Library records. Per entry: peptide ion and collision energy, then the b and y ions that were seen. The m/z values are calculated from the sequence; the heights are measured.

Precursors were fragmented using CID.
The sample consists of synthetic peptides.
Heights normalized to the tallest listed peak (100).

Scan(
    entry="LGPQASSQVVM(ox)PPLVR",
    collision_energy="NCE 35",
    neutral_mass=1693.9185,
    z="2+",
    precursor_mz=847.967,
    peaks={
    581.3770: (100, "y5+"),
    1114.5562: (53, "b11+"),
    762.9138: (33, "y14++"),
    728.4124: (29, "y6+"),
    827.4808: (26, "y7+"),
    1228.6719: (18, "y11+"),
    967.5208: (16, "b10+"),
    926.5492: (15, "y8+"),
    1141.6398: (12, "y10+"),
    1054.6078: (9, "y9+"),
    868.4523: (8, "b9+"),
    1299.7090: (6, "y12+"),
    1520.8141: (4, "b15+"),
    769.3839: (4, "b8+"),
    467.2613: (4, "b5+"),
    791.4245: (3, "y15++"),
    554.2933: (2, "b6+"),
    484.3242: (2, "y4+"),
    1211.6089: (2, "b12+"),
    1421.7457: (2, "b14+"),
    641.3253: (1, "b7+"),
    396.2242: (1, "b4+"),
    274.1874: (1, "y2+"),
    714.3874: (1, "y13++"),
    1427.7675: (1, "y13+"),
    571.3235: (1, "y10++"),
    387.2714: (1, "y3+"),
    650.3581: (1, "y12++"),
    1308.6616: (1, "b13+"),
    268.1656: (1, "b3+"),
    1524.8203: (1, "y14+"),
    1581.8418: (1, "y15+")
}
)

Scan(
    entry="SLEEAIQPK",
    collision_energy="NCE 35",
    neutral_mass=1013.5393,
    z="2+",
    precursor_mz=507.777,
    peaks={
    814.4305: (100, "y7+"),
    372.2242: (69, "y3+"),
    643.3297: (54, "b6+"),
    771.3883: (51, "b7+"),
    244.1656: (51, "y2+"),
    685.3879: (49, "y6+"),
    485.3082: (43, "y4+"),
    407.7189: (36, "y7++"),
    201.1234: (34, "b2+"),
    556.3453: (29, "y5+"),
    530.2457: (26, "b5+"),
    330.1660: (18, "b3+"),
    459.2086: (15, "b4+"),
    464.2609: (4, "y8++"),
    868.4411: (1, "b8+"),
    243.1577: (1, "y4++"),
    278.6763: (1, "y5++"),
    147.1128: (1, "y1+"),
    343.1976: (1, "y6++"),
    927.5146: (1, "y8+")
}
)

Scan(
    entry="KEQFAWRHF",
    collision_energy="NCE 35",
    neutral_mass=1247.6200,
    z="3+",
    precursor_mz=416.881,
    peaks={
    542.2778: (100, "b8++"),
    560.7698: (51, "y8++"),
    645.3256: (30, "y4+"),
    166.0863: (23, "y1+"),
    323.1664: (14, "y4++"),
    459.2463: (13, "y3+"),
    496.2485: (13, "y7++"),
    395.6978: (6, "b6++"),
    358.6850: (6, "y5++"),
    473.7483: (6, "b7++"),
    303.1452: (5, "y2+"),
    432.2192: (5, "y6++"),
    386.2034: (5, "b3+"),
    604.3090: (5, "b5+"),
    716.3627: (4, "y5+"),
    258.1448: (3, "b2+"),
    863.4311: (2, "y6+"),
    946.4894: (1, "b7+"),
    230.1268: (1, "y3++"),
    267.1396: (1, "b4++"),
    152.0762: (1, "y2++"),
    790.3882: (1, "b6+")
}
)

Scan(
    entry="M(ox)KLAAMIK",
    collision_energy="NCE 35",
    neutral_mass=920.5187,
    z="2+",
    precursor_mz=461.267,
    peaks={
    662.3364: (100, "b6+"),
    646.3956: (73, "y6+"),
    533.3116: (42, "y5+"),
    775.4205: (32, "b7+"),
    260.1969: (26, "y2+"),
    389.2217: (19, "b3+"),
    276.1376: (17, "b2+"),
    147.1128: (10, "y1+"),
    774.4906: (7, "y7+"),
    391.2374: (6, "y3+"),
    331.6718: (6, "b6++"),
    531.2960: (4, "b5+"),
    388.2139: (2, "b7++"),
    266.1516: (1, "b5++"),
    267.1594: (1, "y5++")
}
)

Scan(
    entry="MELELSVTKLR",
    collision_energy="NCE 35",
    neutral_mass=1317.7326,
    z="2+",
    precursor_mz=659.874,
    peaks={
    703.3331: (100, "b6+"),
    703.4461: (100, "y6+"),
    529.8320: (90, "y9++"),
    816.5302: (75, "y7+"),
    945.5728: (44, "y8+"),
    517.3456: (39, "y4+"),
    616.3011: (34, "b5+"),
    616.4141: (34, "y5+"),
    1058.6569: (32, "y9+"),
    261.0904: (28, "b2+"),
    594.3533: (20, "y10++"),
    374.1744: (19, "b3+"),
    503.2170: (18, "b4+"),
    408.7687: (13, "y7++"),
    416.2980: (10, "y3+"),
    473.2900: (9, "y8++"),
    288.2030: (7, "y2+"),
    1144.6282: (6, "b10+"),
    1187.6995: (4, "y10+"),
    903.4492: (2, "b8+"),
    802.4015: (2, "b7+"),
    352.2267: (2, "y6++"),
    1031.5442: (2, "b9+"),
    308.7107: (1, "y5++"),
    516.2757: (1, "b9++")
}
)

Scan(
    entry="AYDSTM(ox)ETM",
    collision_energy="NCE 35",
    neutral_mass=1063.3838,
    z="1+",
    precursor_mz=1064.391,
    peaks={
    915.3400: (100, "b8+"),
    814.2924: (55, "b7+"),
    685.2498: (19, "b6+"),
    830.2906: (17, "y7+"),
    527.1840: (16, "y4+"),
    628.2317: (12, "y5+"),
    715.2637: (11, "y6+"),
    538.2144: (4, "b5+"),
    437.1667: (2, "b4+"),
    993.3540: (1, "y8+"),
    350.1347: (1, "b3+"),
    380.1486: (1, "y3+")
}
)

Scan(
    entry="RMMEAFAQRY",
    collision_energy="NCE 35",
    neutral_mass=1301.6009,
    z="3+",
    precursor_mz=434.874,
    peaks={
    419.1894: (100, "b3+"),
    419.1909: (100, "b7++"),
    619.2690: (76, "b5+"),
    537.2780: (75, "y4+"),
    342.6768: (68, "y5++"),
    466.2408: (63, "y3+"),
    383.6724: (47, "b6++"),
    269.1426: (34, "y4++"),
    182.0812: (30, "y1+"),
    766.3375: (22, "b6+"),
    561.2708: (18, "b9++"),
    310.1382: (17, "b5++"),
    684.3464: (16, "y5+"),
    548.2319: (16, "b4+"),
    378.1954: (13, "y6++"),
    338.1823: (10, "y2+"),
    755.3835: (6, "y6+"),
    233.6241: (6, "y3++"),
    483.2202: (4, "b8++"),
    274.6196: (3, "b4++"),
    837.3746: (2, "b7+"),
    288.1489: (1, "b2+"),
    508.2369: (1, "y8++"),
    442.7167: (1, "y7++"),
    884.4261: (1, "y7+")
}
)

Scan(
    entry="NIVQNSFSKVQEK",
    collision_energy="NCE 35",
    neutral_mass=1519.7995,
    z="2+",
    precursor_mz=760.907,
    peaks={
    647.3435: (100, "y11++"),
    1066.5527: (38, "y9+"),
    1194.6113: (29, "y10+"),
    1117.6000: (23, "b10+"),
    1293.6797: (22, "y11+"),
    952.5098: (20, "y8+"),
    718.4094: (19, "y6+"),
    503.2824: (17, "y4+"),
    327.2027: (15, "b3+"),
    865.4778: (15, "y7+"),
    597.8093: (13, "y10++"),
    1245.6586: (12, "b11+"),
    404.2140: (11, "y3+"),
    703.8856: (10, "y12++"),
    1374.7012: (10, "b12+"),
    631.3774: (10, "y5+"),
    228.1343: (9, "b2+"),
    1018.5316: (6, "b9+"),
    687.8542: (5, "b12++"),
    656.3362: (5, "b6+"),
    890.4366: (5, "b8+"),
    276.1554: (5, "y2+"),
    803.4046: (4, "b7+"),
    569.3042: (4, "b5+"),
    533.7800: (3, "y9++"),
    455.2613: (2, "b4+"),
    623.3329: (2, "b11++"),
    509.7694: (1, "b9++"),
    559.3036: (1, "b10++"),
    433.2425: (1, "y7++")
}
)

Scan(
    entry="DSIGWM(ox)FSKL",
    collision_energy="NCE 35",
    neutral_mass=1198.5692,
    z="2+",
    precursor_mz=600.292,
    peaks={
    534.7446: (100, "b9++"),
    884.4335: (100, "y7+"),
    940.3869: (77, "b8+"),
    499.2624: (67, "y8++"),
    559.2511: (60, "b5+"),
    706.2865: (43, "b6+"),
    1068.4819: (42, "b9+"),
    641.3327: (30, "y5+"),
    853.3549: (29, "b7+"),
    494.2973: (28, "y4+"),
    827.4120: (27, "y6+"),
    260.1969: (19, "y2+"),
    373.1718: (17, "b4+"),
    542.7784: (15, "y9++"),
    347.2289: (12, "y3+"),
    997.5176: (9, "y8+"),
    316.1503: (8, "b3+"),
    442.7204: (4, "y7++"),
    203.0663: (3, "b2+"),
    414.2097: (2, "y6++"),
    321.1700: (1, "y5++")
}
)

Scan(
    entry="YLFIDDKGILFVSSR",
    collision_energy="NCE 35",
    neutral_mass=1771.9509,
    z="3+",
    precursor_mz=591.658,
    peaks={
    748.9090: (100, "y13++"),
    675.3748: (19, "y12++"),
    448.2316: (12, "b7++"),
    448.2514: (12, "y4+"),
    618.8328: (10, "y11++"),
    277.1547: (10, "b2+"),
    349.1830: (9, "y3+"),
    663.3607: (9, "b11++"),
    712.8948: (7, "b12++"),
    1065.5615: (7, "b9+"),
    708.4039: (5, "y6+"),
    533.2844: (5, "b9++"),
    424.2231: (5, "b3+"),
    354.7056: (4, "y6++"),
    756.4109: (4, "b13++"),
    561.3193: (4, "y10++"),
    1178.6456: (3, "b10+"),
    805.4510: (3, "y14++"),
    298.1635: (3, "y5++"),
    537.3071: (2, "b4+"),
    952.4775: (2, "b8+"),
    652.3341: (2, "b5+"),
    262.1510: (2, "y2+"),
    503.8058: (1, "y9++"),
    767.3610: (1, "b6+"),
    878.5094: (1, "y8+"),
    476.7424: (1, "b8++"),
    411.2476: (1, "y7++"),
    595.3198: (1, "y5+"),
    1325.7140: (1, "b11+"),
    1121.6313: (1, "y10+"),
    175.0951: (1, "y3++"),
    175.1190: (1, "y1+"),
    895.4560: (1, "b7+"),
    799.9269: (1, "b14++"),
    821.4880: (1, "y7+"),
    224.6293: (1, "y4++"),
    1006.6044: (1, "y9+"),
    439.7584: (1, "y8++"),
    1236.6583: (1, "y11+")
}
)

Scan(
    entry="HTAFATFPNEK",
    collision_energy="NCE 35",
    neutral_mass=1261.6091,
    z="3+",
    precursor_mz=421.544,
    peaks={
    487.2511: (100, "y4+"),
    388.6899: (23, "b7++"),
    528.2565: (20, "b5+"),
    368.1872: (19, "y6++"),
    315.1557: (17, "b6++"),
    634.3195: (17, "y5+"),
    629.3042: (15, "b6+"),
    317.6634: (15, "y5++"),
    244.1292: (12, "y4++"),
    457.2194: (6, "b4+"),
    390.1983: (6, "y3+"),
    776.3726: (4, "b7+"),
    264.6319: (4, "b5++"),
    735.3672: (3, "y6+"),
    558.7591: (2, "b10++"),
    120.0606: (2, "b2++"),
    276.1554: (2, "y2+"),
    494.2378: (1, "b9++"),
    229.1133: (1, "b4++"),
    147.1128: (1, "y1+"),
    477.2400: (1, "y8++"),
    310.1510: (1, "b3+"),
    239.1139: (1, "b2+"),
    806.4043: (1, "y7+"),
    563.2824: (1, "y10++")
}
)

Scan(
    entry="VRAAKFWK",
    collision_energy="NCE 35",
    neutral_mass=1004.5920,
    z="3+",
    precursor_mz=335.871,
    peaks={
    398.2510: (100, "b4+"),
    480.2605: (74, "y3+"),
    430.2505: (50, "b7++"),
    240.6339: (47, "y3++"),
    526.3460: (38, "b5+"),
    327.2139: (22, "b3+"),
    147.1128: (17, "y1+"),
    256.1768: (13, "b2+"),
    453.7690: (10, "y7++"),
    304.6814: (10, "y4++"),
    263.6766: (10, "b5++"),
    608.3555: (6, "y4+"),
    673.4144: (6, "b6+"),
    375.7185: (5, "y6++"),
    340.2000: (1, "y5++"),
    164.1106: (1, "b3++"),
    167.0997: (1, "y2++"),
    333.1921: (1, "y2+"),
    679.3926: (1, "y5+")
}
)

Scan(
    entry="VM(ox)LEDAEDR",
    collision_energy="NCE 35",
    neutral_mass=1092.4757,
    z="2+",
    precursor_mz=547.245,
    peaks={
    847.3792: (100, "y7+"),
    734.2952: (32, "y6+"),
    247.1111: (29, "b2+"),
    605.2526: (23, "y5+"),
    497.7109: (21, "y8++"),
    490.2256: (13, "y4+"),
    360.1952: (10, "b3+"),
    489.2378: (9, "b4+"),
    290.1459: (7, "y2+"),
    419.1885: (6, "y3+"),
    604.2647: (5, "b5+"),
    804.3444: (3, "b7+"),
    994.4146: (3, "y8+"),
    919.3713: (2, "b8+"),
    175.1190: (2, "y1+"),
    675.3018: (2, "b6+"),
    303.1299: (1, "y5++"),
    424.1932: (1, "y7++"),
    367.6512: (1, "y6++")
}
)

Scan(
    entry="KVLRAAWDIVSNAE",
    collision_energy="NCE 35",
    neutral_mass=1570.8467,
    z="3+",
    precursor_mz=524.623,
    peaks={
    712.9041: (100, "b13++"),
    576.8480: (20, "b10++"),
    677.3855: (14, "b12++"),
    620.3641: (3, "b11++"),
    219.0975: (3, "y2+"),
    420.1725: (2, "y4+"),
    470.7718: (1, "b8++"),
    722.3832: (1, "y13++"),
    497.3558: (1, "b4+"),
    413.2583: (1, "b7++"),
    148.0604: (1, "y1+"),
    333.1405: (1, "y3+"),
    639.4301: (1, "b6+"),
    672.8489: (1, "y12++"),
    527.3138: (1, "b9++"),
    616.3069: (1, "y11++"),
    632.3250: (1, "y6+"),
    940.5363: (1, "b8+"),
    320.2187: (1, "b6++"),
    249.1815: (1, "b4++"),
    568.3929: (1, "b5+"),
    747.3519: (1, "y7+"),
    341.2547: (1, "b3+"),
    228.1707: (1, "b2+"),
    825.5094: (1, "b7+"),
    1053.6204: (1, "b9+"),
    171.1310: (1, "b3++"),
    933.4312: (1, "y8+"),
    519.2409: (1, "y5+"),
    1075.5055: (1, "y10+"),
    1152.6888: (1, "b10+")
}
)